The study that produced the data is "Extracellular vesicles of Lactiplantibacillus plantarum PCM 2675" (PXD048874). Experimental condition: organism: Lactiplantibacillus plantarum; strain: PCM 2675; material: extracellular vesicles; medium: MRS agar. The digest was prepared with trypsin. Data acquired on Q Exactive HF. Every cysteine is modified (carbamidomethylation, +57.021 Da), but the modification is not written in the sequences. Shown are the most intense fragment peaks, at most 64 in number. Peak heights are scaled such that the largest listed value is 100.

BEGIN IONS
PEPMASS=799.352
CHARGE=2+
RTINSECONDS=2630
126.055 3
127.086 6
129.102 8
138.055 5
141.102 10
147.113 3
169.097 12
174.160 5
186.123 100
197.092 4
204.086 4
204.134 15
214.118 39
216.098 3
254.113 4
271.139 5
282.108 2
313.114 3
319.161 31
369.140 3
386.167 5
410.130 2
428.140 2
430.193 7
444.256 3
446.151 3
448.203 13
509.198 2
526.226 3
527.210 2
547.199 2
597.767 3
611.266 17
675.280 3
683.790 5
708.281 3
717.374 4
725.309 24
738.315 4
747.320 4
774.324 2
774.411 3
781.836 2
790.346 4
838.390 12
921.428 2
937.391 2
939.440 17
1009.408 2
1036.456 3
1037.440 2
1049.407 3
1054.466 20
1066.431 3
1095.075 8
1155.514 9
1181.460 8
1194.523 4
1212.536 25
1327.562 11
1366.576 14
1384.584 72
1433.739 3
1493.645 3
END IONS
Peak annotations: y1-H2O = 129.102, y1 = 147.113, a2 = 186.123, b2-NH3 = 197.092, y2 = 204.134, b2 = 214.118, b3-NH3 = 254.113, b3 = 271.139, y3 = 319.161, b4-NH3 = 369.140, b4 = 386.167, y4-H2O = 430.193, y4 = 448.203, b6-H2O = 526.226, b6-NH3 = 527.210, y11-H2O++ = 597.767, y5 = 611.266, y13-H2O++ = 683.790, y6-NH3 = 708.281, y6 = 725.309, p-H2O++ = 790.346, y7 = 838.390, y8-H2O = 921.428, y8 = 939.440, y9-H2O = 1036.456, y9-NH3 = 1037.440, y9 = 1054.466, y10 = 1155.514, y11-H2O = 1194.523, y11 = 1212.536, y12 = 1327.562, y13-H2O = 1366.576, y13 = 1384.584
Ranking:
1) NVGDGTDTLNYEN[Deamidated]GK (high)
Calculated mass: 1596.6904 Da
Cleavages seen: 13 of 14
Stretches of unproven order: N1-V2